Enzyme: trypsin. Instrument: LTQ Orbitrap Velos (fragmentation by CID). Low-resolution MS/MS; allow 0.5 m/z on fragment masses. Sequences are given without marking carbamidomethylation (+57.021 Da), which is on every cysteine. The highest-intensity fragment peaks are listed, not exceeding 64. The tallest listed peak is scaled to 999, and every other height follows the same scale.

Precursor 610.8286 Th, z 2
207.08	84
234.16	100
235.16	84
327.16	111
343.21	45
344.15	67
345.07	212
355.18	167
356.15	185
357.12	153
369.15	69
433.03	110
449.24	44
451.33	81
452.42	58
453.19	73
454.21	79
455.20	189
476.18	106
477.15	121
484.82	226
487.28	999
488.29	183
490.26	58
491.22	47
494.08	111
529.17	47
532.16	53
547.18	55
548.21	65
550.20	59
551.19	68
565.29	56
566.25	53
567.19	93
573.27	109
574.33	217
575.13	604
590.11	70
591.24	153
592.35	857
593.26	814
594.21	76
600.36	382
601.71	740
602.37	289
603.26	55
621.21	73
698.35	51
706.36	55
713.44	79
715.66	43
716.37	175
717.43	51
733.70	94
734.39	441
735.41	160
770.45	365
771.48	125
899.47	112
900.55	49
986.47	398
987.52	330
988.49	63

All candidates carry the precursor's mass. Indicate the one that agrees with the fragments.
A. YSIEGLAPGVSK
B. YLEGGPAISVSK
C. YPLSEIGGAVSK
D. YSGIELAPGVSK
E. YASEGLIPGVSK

E - YASEGLIPGVSK.

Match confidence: firm
Explained peaks: y2+ +SK at 234.16, y5+ +PGV at 487.28, y6+ +I at 600.36, y7+ +L at 713.44, y8+ +G at 770.45, y9+ +E at 899.47, y10+ +S at 986.47, b6+ at 621.21, b7+ +I at 734.39, b5-H2O+ at 490.26, b7-H2O+ at 716.37, a2+ at 207.08, a7+ at 706.36, p-H2O++ at 601.71, y5+ M+1 at 488.29, b7-H2O+ M+1 at 717.43, b7+ M+1 at 735.41, y8+ M+1 at 771.48, y9+ M+1 at 900.55